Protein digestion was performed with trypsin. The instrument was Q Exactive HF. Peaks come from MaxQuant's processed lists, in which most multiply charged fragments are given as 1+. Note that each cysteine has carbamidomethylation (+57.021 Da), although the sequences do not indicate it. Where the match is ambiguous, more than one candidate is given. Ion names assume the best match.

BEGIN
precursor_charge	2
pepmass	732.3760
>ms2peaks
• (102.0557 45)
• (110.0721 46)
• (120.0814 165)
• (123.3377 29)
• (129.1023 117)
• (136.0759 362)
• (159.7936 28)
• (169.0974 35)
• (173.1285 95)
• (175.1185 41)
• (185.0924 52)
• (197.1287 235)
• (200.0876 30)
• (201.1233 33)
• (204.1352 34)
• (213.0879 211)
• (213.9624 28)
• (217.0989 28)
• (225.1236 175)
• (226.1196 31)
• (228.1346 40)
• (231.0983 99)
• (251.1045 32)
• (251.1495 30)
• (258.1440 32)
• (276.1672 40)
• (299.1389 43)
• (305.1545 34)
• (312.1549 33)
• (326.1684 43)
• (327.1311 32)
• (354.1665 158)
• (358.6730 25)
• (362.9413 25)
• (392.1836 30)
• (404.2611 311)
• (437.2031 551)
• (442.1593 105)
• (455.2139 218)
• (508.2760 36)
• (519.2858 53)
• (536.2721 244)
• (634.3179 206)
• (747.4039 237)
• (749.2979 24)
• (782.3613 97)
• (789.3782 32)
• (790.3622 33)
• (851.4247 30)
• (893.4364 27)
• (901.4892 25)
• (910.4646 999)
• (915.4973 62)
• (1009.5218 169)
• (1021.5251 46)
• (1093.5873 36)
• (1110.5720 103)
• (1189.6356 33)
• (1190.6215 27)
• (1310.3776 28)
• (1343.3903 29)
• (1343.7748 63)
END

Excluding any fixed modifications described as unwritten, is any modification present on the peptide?
Yes, this peptide has cyclisation to pyroglutamate on the N-terminus.

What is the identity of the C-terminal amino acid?
Lysine, written K.

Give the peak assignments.
y(3) +TRK = 404.2611; y(4) +D = 519.2858; y(5) +D = 634.3179; y(6) +L = 747.4039; y(7) +Y = 910.4646; y(8) +V = 1009.5218; y(9) +T = 1110.5720; b(2) +[-17.0265]-QI = 225.1236; b(3) +E = 354.1665; b(4) +T = 455.2139; y(1)-H2O = 129.1023; y(7)-NH3 = 893.4364; b(4)-H2O = 437.2031; b(5)-H2O = 536.2721; a(2) = 197.1287; a(3) = 326.1684; TV-CO internal = 173.1285; TV internal = 201.1233; ET-H2O internal = 213.0879; ET internal = 231.0983; YLD internal = 392.1836; Imm-E = 102.0557; Imm-Y = 136.0759

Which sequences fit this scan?
[-17.0265]-QIETVYLDDTRK
ID confidence: almost certain

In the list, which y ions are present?
y3, y4, y5, y6, y7, y8 and y9.

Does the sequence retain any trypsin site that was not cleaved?
Missed cleavage count: 1; located after R11.